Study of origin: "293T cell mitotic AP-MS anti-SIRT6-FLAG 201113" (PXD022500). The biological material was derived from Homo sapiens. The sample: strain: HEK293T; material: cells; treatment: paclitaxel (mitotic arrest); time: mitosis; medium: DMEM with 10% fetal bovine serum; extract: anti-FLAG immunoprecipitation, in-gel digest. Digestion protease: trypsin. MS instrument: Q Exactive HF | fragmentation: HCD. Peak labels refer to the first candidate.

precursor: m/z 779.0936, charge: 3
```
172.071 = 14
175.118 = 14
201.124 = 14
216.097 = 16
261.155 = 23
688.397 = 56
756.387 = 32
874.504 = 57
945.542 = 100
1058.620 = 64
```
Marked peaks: y2 (261.155), y6 (688.397), y8 (874.504), y9 (945.542), y10 (1058.620), b2 (172.071), b8 (756.387), int(NT) (216.097)
Sequence: NGETLLGAINFFIASVNTLVNK
How sure: fairly high, 90%
Calculated monoisotopic mass: 2334.2583 Da
Mass error: +0.3 ppm
Protein match: Arfaptin-1 (ARFIP1, P53367)
Neutral mass: 2334.259 Da
Residues whose order the peaks leave open: N1-G2, E3-A8, I9-F12, S15-V16, N17-V20, N21-K22